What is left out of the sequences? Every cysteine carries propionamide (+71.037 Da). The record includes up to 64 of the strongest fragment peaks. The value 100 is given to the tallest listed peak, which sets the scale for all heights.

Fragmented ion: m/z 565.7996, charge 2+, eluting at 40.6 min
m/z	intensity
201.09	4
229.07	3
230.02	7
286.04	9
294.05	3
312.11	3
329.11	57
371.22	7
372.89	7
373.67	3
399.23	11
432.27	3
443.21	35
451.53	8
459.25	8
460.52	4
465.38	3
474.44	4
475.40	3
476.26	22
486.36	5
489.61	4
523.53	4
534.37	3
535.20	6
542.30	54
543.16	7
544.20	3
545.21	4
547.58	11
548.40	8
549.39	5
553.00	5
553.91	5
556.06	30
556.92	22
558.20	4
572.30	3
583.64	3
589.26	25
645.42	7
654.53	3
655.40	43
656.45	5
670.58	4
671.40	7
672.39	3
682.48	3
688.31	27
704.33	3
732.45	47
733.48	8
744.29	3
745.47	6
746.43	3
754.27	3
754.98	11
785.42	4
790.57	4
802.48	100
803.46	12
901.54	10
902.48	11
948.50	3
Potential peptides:
* NDVFIVNPGR: secure
Chemical formula: C50H79N15O15; Monoisotopic mass: 1129.5880 Da; Intensity explained: 57%; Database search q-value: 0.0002; Precursor neutral mass: 1129.585 Da
Labelled peaks: b(2) (230.02), b(3) or y(3) (329.11), y(4) (443.21), b(4)-NH3 (459.25), b(4) (476.26), y(5) (542.30), y(5) 13C (543.16), b(5)-NH3 (572.30), b(5) (589.26), y(6) (655.40), y(6) 13C (656.45), b(6)-NH3 (671.40), b(6)-NH3 13C (672.39), b(6) (688.31), y(7) (802.48), y(7) 13C (803.46), y(8) (901.54)

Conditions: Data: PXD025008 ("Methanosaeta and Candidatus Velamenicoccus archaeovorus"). Sample conditions: run type: fraction series; organism: Methanosaeta and Candidatus Velamenicoccus archaeovorus (enrichment culture); material: cells; medium: methanogenic medium with limonene as carbon source; extract: 10 000 S pellet (10kS cells); fraction: gel slice 04. Enzymatic digestion was performed using trypsin. The instrument in this experiment was LTQ Orbitrap Velos; ions were fragmented by CID. Expect fragment mass errors of up to 0.5 m/z.